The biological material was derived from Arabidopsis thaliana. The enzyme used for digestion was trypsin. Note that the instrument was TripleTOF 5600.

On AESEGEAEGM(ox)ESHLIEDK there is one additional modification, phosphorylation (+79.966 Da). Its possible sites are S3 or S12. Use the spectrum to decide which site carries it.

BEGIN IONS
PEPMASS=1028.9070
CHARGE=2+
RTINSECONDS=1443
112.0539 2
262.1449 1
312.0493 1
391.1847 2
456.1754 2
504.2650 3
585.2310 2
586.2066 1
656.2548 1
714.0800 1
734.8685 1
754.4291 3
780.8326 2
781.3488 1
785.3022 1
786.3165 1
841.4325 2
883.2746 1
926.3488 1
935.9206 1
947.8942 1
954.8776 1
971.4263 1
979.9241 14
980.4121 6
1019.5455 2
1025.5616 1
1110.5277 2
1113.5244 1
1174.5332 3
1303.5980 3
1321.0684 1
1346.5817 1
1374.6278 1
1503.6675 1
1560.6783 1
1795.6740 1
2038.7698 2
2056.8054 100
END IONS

There is a fit between y14++ at 780.8326, y10 at 1174.5332 and y11 at 1303.5980 and S3, and none between y14++ at 780.8326, y10 at 1174.5332 and y11 at 1303.5980 and S12. The residue carrying it is S3: AES(ph)EGEAEGM(ox)ESHLIEDK.

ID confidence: very high
Assigned peaks:
prec 2056.81
prec-H3PO4++ 979.92
y4 504.27
y11 1303.60
y10 1174.53
y3 391.18
b5-H3PO4 456.18
y14++ 780.83
y7 841.43
y2 262.14
b7-H3PO4 656.25
b8-H3PO4 785.30
b8 883.27
y12 1374.63
y13 1503.67
y14 1560.68
b16 1795.67